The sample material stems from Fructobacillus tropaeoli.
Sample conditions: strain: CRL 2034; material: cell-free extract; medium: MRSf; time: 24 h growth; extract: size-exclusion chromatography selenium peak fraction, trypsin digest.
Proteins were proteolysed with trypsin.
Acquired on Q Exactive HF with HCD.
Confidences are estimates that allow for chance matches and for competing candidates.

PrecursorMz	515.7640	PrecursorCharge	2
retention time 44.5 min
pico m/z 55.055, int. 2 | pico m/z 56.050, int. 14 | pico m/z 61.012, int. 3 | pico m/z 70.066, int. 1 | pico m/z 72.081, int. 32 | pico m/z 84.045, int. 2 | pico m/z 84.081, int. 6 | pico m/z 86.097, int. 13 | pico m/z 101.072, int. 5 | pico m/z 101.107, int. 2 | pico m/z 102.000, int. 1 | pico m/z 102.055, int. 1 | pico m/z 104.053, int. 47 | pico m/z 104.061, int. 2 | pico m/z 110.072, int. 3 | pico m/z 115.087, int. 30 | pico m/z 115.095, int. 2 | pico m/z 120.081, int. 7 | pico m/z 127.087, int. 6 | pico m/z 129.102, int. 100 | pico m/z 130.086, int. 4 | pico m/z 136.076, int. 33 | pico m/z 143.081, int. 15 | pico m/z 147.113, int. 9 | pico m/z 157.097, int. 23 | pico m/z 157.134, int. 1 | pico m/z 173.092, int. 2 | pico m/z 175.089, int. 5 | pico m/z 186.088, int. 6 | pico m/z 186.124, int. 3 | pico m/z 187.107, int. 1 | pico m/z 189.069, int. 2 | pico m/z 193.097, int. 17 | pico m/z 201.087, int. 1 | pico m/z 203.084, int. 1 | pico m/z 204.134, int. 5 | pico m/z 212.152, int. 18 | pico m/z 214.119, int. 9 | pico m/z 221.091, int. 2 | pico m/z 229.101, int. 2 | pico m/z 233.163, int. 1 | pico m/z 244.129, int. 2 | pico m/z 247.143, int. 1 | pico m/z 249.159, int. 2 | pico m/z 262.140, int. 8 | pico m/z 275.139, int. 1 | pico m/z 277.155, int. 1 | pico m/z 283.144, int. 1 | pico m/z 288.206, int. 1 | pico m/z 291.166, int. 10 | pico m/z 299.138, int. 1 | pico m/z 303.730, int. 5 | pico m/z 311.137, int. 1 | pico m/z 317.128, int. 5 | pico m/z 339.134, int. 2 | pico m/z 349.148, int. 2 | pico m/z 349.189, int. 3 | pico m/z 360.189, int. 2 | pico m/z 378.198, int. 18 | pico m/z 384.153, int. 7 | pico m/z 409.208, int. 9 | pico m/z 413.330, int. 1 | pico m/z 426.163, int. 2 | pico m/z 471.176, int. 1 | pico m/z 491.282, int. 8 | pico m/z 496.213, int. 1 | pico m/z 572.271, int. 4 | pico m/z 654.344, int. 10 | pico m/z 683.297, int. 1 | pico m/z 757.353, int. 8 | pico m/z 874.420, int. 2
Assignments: 129.102 (a2), 136.076 (immonium Y), 72.081 (immonium V), 157.097 (b2), 378.198 (y4), 193.097 (internal GY-CO), 86.097 (immonium L/I), 291.166 (y3), 654.344 (y6), 409.208 (y7^2), 147.113 (y1), 214.119 (b3), 491.282 (y5), 384.153 (internal GYY), 84.081 (immonium K-NH3), 204.134 (y2), 130.086 (y1-NH3), 186.124 (a3), 221.091 (internal GY), 360.189 (y4-H2O), 249.159 (internal YL-CO), 101.107 (immonium K), 277.155 (internal YL), 187.107 (y2-NH3)
Proposed peptide: GVGYYLSSGK (prob. 0.99)
Mods: none
Monoisotopic mass: 1029.5131 Da
Intensity explained: 58%
Taxon: Fructobacillus tropaeoli
Precursor neutral mass: 1029.513 Da
Order taken from the database: G1-V2